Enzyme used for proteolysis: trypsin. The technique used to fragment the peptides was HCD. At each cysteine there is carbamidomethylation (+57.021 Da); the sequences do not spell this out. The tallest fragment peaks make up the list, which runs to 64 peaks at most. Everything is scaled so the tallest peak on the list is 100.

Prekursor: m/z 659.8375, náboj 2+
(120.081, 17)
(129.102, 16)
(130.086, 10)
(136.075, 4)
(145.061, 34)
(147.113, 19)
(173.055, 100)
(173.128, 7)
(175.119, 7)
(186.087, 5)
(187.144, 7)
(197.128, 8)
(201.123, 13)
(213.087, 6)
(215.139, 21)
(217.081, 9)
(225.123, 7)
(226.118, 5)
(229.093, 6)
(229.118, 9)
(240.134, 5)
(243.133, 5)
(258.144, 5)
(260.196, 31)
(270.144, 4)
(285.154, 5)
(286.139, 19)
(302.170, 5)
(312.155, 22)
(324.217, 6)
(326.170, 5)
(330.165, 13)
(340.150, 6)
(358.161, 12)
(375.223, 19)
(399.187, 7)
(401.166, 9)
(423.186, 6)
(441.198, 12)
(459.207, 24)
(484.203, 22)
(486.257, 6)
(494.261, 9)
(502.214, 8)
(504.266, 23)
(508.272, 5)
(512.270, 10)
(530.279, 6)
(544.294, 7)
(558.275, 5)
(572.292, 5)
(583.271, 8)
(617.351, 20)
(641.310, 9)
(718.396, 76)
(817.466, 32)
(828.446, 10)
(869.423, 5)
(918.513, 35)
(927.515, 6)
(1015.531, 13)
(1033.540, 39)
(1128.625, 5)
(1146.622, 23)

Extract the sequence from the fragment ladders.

Precursor m/z 659.8375 at 2+ works out to 1317.660 Da neutral mass.

We read the y series from the C-terminus, starting from water plus a proton (19.018):
y1 147.113: +128.095 = K
y2 260.196: +113.083 = L/I
y3 375.223: +115.027 = D
y4 504.266: +129.043 = E
y5 617.351: +113.085 = L/I
y6 718.396: +101.045 = T
y7 817.466: +99.070 = V
y8 918.513: +101.047 = T
y9 1033.540: +115.027 = D
y10 1146.622: +113.082 = L/I
Mass difference, last y ion to MH+: 172.05 = a gap, perhaps D + G

b ladder, read from the N-terminal end, beginning with a proton (1.007):
b? 173.055: +172.048 = a gap, perhaps D + G
b? 286.139: +113.084 = L/I
b? 401.166: +115.027 = D
b? 502.214: +101.048 = T

Together the steps give {172.048}LDTVTLEDLK, with each open stretch written as its mass. I and L are not distinguished.

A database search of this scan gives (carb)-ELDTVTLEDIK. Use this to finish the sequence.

The gap of 172.048 is (carb)-E, calculated 172.048.
Whole peptide: calculated 1317.666 Da, measured 1317.660.

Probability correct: 0.99
Fragment assignments: 147.113: y1, 260.196: y2, 375.223: y3, 504.266: y4, 617.351: y5, 718.396: y6, 817.466: y7, 918.513: y8, 1033.540: y9, 1146.622: y10, 173.055: b1, 286.139: b2, 401.166: b3, 502.214: b4, 129.102: y1-H2O, 130.086: y1-NH3, 486.257: y4-H2O, 1015.531: y9-H2O, 508.272: y9-H2O++, 484.203: b4-H2O, 583.271: b5-H2O, 145.061: a1, 258.144: a2, 173.128: TV-CO internal, 187.144: TL-CO internal, 197.128: TL-H2O internal, 201.123: TV internal, 215.139: TL internal, 217.081: DT internal, 225.123: LE-H2O internal, 229.118: LD internal, 243.133: LE internal, 302.170: TVT internal, 312.155: LDT-H2O internal, 330.165: LDT internal, 340.150: LED-H2O internal, 358.161: LED internal, 459.207: TLED internal